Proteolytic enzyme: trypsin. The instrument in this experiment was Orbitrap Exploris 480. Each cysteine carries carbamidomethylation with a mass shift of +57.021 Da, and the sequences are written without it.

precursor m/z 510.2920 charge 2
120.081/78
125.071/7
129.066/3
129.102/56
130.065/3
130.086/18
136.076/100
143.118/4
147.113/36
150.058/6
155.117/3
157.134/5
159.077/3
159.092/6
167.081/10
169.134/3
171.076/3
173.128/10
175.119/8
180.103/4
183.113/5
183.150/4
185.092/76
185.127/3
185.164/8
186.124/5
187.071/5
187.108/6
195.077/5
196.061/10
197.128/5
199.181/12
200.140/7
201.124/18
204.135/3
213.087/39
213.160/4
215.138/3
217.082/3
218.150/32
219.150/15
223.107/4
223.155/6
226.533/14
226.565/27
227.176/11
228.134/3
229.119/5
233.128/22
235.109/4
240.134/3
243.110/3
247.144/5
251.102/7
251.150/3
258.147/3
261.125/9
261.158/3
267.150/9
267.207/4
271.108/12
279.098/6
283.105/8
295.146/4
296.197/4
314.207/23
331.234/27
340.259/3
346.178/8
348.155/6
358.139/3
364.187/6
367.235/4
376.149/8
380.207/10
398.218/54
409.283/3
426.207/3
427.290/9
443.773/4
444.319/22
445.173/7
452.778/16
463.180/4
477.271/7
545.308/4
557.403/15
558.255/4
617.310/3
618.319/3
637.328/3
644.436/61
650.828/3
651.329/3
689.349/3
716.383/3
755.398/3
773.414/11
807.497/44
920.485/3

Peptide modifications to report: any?
Yes, this peptide carries deamidation on N1.

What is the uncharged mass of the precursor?
Neutral mass = 2 × (m/z − 1.00728) = 1018.569 Da.

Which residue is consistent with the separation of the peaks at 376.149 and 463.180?
A gap of 87.031 fits serine (S), residue mass 87.032.

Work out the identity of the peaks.
129.102: y1-H2O, 130.086: y1-NH3, 136.076: immonium Y, 147.113: y1, 157.134: int. LA-CO, 185.092: a2, 185.127: int. LA, 195.077: b2-H2O, 196.061: b2-NH3, 199.181: int. IL-CO, 200.140: y2-H2O, 201.124: y2-NH3, 213.087: b2, 218.150: y2, 223.107: int. YS-CO, 227.176: int. IL, 233.128: int. PY-CO, 251.102: int. YS, 261.125: int. PY, 314.207: y3-NH3, 331.234: y3, 340.259: int. ILL, 346.178: int. YSI-H2O, 348.155: a3, 358.139: b3-H2O, 364.187: int. YSI, 376.149: b3, 427.290: y4-NH3, 443.773: y8-H2O(2+), 444.319: y4, 445.173: b4-H2O, 452.778: y8(2+), 463.180: b4, 477.271: int. YSIL, 557.403: y5, 558.255: b5-H2O, 644.436: y6, 689.349: b6, 807.497: y7

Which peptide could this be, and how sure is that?
N(+0.98)PYSILLAK 99%

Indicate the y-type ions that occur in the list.
y1, y2, y3, y4, y5, y6, y7 and y8.